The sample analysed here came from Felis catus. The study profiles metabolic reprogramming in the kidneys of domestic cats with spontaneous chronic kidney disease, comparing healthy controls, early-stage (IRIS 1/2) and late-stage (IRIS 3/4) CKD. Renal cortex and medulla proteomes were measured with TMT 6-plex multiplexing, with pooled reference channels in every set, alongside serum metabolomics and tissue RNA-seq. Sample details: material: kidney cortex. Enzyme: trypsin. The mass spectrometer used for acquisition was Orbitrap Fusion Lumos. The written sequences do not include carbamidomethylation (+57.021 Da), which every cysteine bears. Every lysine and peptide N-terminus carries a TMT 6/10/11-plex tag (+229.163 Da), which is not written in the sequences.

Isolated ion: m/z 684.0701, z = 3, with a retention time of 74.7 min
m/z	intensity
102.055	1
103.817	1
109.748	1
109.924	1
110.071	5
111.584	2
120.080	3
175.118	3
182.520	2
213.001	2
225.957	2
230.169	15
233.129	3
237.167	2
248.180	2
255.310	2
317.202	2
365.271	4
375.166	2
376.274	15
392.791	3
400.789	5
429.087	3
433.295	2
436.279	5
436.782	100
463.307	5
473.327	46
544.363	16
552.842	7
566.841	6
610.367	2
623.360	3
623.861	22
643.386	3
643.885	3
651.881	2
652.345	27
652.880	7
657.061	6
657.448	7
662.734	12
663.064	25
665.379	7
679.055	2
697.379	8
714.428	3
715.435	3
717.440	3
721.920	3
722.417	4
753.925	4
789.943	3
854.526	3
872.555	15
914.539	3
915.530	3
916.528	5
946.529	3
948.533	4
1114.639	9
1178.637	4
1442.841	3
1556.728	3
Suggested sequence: KGLDPYNM(ox)LAPK
Confidence in the match: high, 99%
Other candidates: none
PTMs: oxidation on M8 | Precursor mass error: -0.8 ppm | Backbone bonds with an ion: 7 of 11 | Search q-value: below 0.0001 | From protein: Cytochrome c oxidase subunit 5B, mitochondrial (COX5B, A0ABI7XUB4) | Residues: 57-68 | Species: Felis catus | Order taken from the database: K1-D4, P5-Y6
Interpreted peaks: {"230.169": "intact tag", "237.167": "y2++", "375.166": "internal PYN", "376.274": "y1+", "436.782": "b4++", "473.327": "y2+", "544.363": "y3+", "566.841": "b6++", "623.861": "b7++", "657.448": "y4+", "662.734": "prec-CH4SO+++", "663.064": "prec-CH4SO+++ isotope", "697.379": "b8++", "753.925": "b9++", "854.526": "y6-CH4SO+", "872.555": "b4+", "1114.639": "y8-CH4SO+", "1178.637": "y8+", "1442.841": "b9-CH4SO+"}